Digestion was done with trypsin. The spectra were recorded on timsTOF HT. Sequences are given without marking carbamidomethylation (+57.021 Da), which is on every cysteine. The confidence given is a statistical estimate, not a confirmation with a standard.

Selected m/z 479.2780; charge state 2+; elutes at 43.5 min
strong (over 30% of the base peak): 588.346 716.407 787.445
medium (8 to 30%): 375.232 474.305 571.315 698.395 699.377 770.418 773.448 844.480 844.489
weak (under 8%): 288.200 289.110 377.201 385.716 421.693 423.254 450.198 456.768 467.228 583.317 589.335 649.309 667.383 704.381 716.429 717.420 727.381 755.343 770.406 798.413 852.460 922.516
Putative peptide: GLAQNVSIR
Certainty: very strong
Modifications: none
Formula: C40H72N14O13
Precursor mass error: +1.2 ppm
Matched intensity: 73%
Bond coverage: 6 of 8
Interpreted peaks: 288.200 is y2+; 375.232 is y3+; 385.716 is y7-NH3++; 467.228 is b5-NH3+; 474.305 is y4+; 571.315 is y5-NH3+; 583.317 is b6+; 588.346 is y5+; 698.395 is y6-H2O+; 699.377 is y6-NH3+; 716.407 is y6+; 770.418 is y7-NH3+; 787.445 is y7+